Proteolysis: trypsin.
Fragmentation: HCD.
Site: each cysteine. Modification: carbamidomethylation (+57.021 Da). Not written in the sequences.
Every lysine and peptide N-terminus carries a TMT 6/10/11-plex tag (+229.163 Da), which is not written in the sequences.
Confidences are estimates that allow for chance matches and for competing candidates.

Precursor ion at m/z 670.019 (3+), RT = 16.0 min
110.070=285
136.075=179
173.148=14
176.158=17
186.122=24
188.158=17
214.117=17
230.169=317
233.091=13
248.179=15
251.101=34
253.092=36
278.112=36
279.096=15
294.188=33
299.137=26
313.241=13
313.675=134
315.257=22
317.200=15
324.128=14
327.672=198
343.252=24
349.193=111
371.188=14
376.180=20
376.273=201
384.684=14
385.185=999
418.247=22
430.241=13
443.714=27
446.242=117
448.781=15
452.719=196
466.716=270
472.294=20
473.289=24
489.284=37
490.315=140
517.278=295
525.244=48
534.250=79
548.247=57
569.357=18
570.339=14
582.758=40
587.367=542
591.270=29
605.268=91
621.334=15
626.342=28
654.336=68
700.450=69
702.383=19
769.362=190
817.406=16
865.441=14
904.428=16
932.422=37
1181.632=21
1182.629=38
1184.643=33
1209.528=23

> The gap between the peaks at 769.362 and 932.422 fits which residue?
A difference of 163.060 is observed; it matches tyrosine (Y), residue mass 163.063.

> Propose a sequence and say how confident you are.
1. SEAHDYYNVIPNK: almost certain, 99%

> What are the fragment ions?
385.185 [b5++]; 587.367 [y3+]; 230.169 [intact tag]; 517.278 [b3+]; 110.070 [immonium H]; 466.716 [b6++]; 376.273 [y1+]; 327.672 [b4++]; 769.362 [b5+]; 136.075 [immonium Y]; 490.315 [y2+]; 446.242 [b2+]; 605.268 [b8++]; 700.450 [y4+]; 654.336 [b4+]; 548.247 [b7++]; 489.284 [a3+]; 932.422 [b6+]; 278.112 [internal YN]; 253.092 [internal HD]; 251.101 [internal DY-CO]; 294.188 [y3++]; 626.342 [a4+]; 186.122 [internal NV-CO]; 473.289 [y2-NH3+]; 1209.528 [b8+]; 418.247 [a2+]; 376.180 [b5-H2O++]; 569.357 [y3-H2O+]; 214.117 [internal NV]; 904.428 [a6+]; 317.200 [b1+]; 279.096 [internal DY]; 570.339 [y3-NH3+]; 324.128 [internal AHD]

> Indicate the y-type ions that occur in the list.
y1, y2, y3 and y4.

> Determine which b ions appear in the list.
b1, b2, b3, b4, b5, b6, b7 and b8.